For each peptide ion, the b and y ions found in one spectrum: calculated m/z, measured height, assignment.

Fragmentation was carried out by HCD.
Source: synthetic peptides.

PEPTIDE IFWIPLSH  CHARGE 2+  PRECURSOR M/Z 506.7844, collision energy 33
453.246: 100 y4
156.077: 59 y1
243.109: 42 y2
261.160: 23 b2
566.330: 19 y5
752.409: 9 y6
447.239: 6 b3
356.193: 5 y3

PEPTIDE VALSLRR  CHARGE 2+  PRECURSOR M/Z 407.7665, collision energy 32
175.119: 100 y1
358.232: 75 y6²⁺
171.113: 58 b2
322.714: 37 y5²⁺
531.336: 36 y4
644.420: 35 y5
715.457: 34 y6
640.414: 20 b6
266.172: 9 y4²⁺
444.304: 7 y3
284.197: 5 b3
331.220: 5 y2
371.229: 3 b4

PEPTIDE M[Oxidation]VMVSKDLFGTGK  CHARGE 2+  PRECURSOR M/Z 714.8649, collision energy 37
247.111: 100 b2
378.152: 100 b3
952.510: 74 y9
509.272: 53 y5
362.203: 49 y4
204.134: 42 y2
1051.578: 40 y10
622.356: 38 y6
737.383: 37 y7
1182.619: 35 y11
147.113: 30 y1
865.478: 23 y8
305.182: 22 y3
591.813: 11 y11²⁺
476.759: 9 y9²⁺
526.293: 4 y10²⁺
807.374: 3 b7

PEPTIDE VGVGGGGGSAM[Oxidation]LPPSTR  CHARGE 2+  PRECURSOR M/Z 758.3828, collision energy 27
557.304: 100 y5
959.461: 25 b12
630.804: 15 y14²⁺
1260.600: 12 y14
680.338: 11 y15²⁺
670.388: 10 y6
460.251: 9 y4
888.461: 9 y8
817.424: 8 y7
1089.536: 8 y11
1146.557: 8 y12
1203.579: 8 y13
708.849: 7 y16²⁺
1032.514: 7 y10
846.377: 5 b11
975.493: 5 y9
175.119: 3 y1
256.166: 3 b3
276.167: 3 y2
313.187: 3 b4
602.293: 3 y13²⁺
699.342: 3 b10
157.097: 2 b2
363.199: 2 y3
370.208: 2 b5
427.230: 2 b6
484.251: 2 b7
541.273: 2 b8
573.782: 2 y12²⁺
628.305: 2 b9
1056.514: 2 b13

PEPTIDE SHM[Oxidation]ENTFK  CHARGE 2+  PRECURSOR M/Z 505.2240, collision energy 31
225.098: 100 b2
785.350: 41 y6
461.708: 36 y7²⁺
147.113: 30 y1
638.314: 17 y5
294.181: 16 y2
716.267: 13 b6
615.219: 9 b5
372.134: 8 b3
395.229: 8 y3
509.272: 7 y4
501.176: 5 b4
358.637: 4 b6²⁺
863.335: 2 b7

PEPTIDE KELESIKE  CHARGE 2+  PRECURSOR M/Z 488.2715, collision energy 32
276.155: 100 y2
700.388: 73 b6
718.398: 65 y6
847.441: 58 y7
148.060: 46 y1
587.304: 35 b5
476.271: 31 y4
258.145: 23 b2
371.229: 19 b3
500.271: 15 b4
605.314: 15 y5
389.239: 12 y3
828.483: 12 b7

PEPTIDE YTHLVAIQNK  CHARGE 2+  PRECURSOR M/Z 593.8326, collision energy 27
461.777: 100 y8²⁺
672.404: 46 y6
785.488: 33 y7
402.177: 30 b3
573.336: 26 y5
515.261: 22 b4
512.301: 20 y9²⁺
614.330: 16 b5
261.156: 15 y2
685.367: 14 b6
922.547: 12 y8
798.451: 10 b7
502.298: 9 y4
389.214: 8 y3
147.113: 5 y1
265.118: 5 b2
926.509: 5 b8
1040.552: 2 b9
1023.595: 1 y9

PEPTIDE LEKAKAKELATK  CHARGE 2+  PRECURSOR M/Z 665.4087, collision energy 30
544.345: 100 y10²⁺
959.588: 49 y9
248.160: 33 y2
888.551: 32 y8
760.456: 30 y7
442.266: 24 b4
592.356: 24 b11²⁺
608.867: 19 y11²⁺
1082.657: 19 b10
147.113: 17 y1
1087.683: 16 y10
641.398: 13 b6
243.134: 12 b2
689.419: 11 y6
432.282: 10 y4
561.324: 9 y5
371.229: 8 b3
541.832: 8 b10²⁺
319.198: 7 y3
480.298: 7 y9²⁺
898.536: 7 b8
1011.620: 7 b9
1183.704: 7 b11
570.361: 6 b5

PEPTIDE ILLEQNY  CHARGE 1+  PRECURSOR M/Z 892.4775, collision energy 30
227.175: 100 b2
340.259: 32 b3
296.124: 24 y2
469.302: 24 b4
424.183: 23 y3
182.081: 16 y1
597.361: 8 b5
711.404: 8 b6

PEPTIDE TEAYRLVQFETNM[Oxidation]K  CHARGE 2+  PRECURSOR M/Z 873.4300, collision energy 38
961.510: 100 b8
1237.621: 85 b10
833.452: 80 b7
231.098: 68 b2
294.148: 47 y2
1452.712: 45 b12
621.299: 44 b5
1108.579: 44 b9
147.113: 40 y1
302.135: 34 b3
734.383: 29 b6
1338.669: 25 b11
481.259: 15 b8²⁺
408.191: 14 y3
509.239: 12 y4
465.198: 6 b4
554.793: 5 b9²⁺
619.314: 5 b10²⁺
785.350: 5 y6
913.408: 5 y7
417.229: 4 b7²⁺
638.281: 4 y5
1125.561: 4 y9

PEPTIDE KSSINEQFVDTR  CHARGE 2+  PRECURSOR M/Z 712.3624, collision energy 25
276.167: 100 y2
1148.558: 52 b10
1295.623: 16 y11
1008.474: 14 y8
1208.591: 10 y10
765.389: 8 y6
637.330: 6 y5
894.432: 6 y7
216.134: 5 b2
391.194: 5 y3
416.250: 4 b4
659.336: 4 b6
1033.531: 4 b9
1121.559: 4 y9
175.119: 3 y1
490.262: 3 y4
648.315: 2 y11²⁺
787.394: 2 b7
934.463: 2 b8
303.166: 1 b3
530.293: 1 b5